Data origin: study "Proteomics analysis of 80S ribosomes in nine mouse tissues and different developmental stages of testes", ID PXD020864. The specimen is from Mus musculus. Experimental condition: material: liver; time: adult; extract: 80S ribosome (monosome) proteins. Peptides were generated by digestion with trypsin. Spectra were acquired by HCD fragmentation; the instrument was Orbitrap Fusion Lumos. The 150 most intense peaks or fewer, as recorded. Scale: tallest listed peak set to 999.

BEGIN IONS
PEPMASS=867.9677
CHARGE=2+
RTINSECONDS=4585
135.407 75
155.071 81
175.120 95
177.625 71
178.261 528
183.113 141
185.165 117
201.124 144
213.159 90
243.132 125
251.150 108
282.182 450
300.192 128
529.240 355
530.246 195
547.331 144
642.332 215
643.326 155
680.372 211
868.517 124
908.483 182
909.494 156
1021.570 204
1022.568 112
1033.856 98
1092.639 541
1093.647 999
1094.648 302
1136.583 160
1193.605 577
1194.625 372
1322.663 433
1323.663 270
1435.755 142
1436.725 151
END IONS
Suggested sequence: VTVLEGDILDTQYLR (confident)
Modified residues: none
Monoisotopic mass: 1733.9200 Da
Backbone bonds with an ion: 9 of 14
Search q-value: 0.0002
Stretches of unproven order: V1-T2, L9-D10, T11-L14
Annotation: {"175.120": "y1", "183.113": "b2-H2O", "185.165": "VL-CO internal", "201.124": "b2", "213.159": "VL internal", "243.132": "LE internal", "282.182": "b3-H2O", "300.192": "b3", "680.372": "y5", "908.483": "y7", "909.494": "y7 M+1", "1021.570": "y8", "1022.568": "y8 M+1", "1136.583": "y9", "1193.605": "y10", "1322.663": "y11", "1323.663": "y11 M+1", "1435.755": "y12"}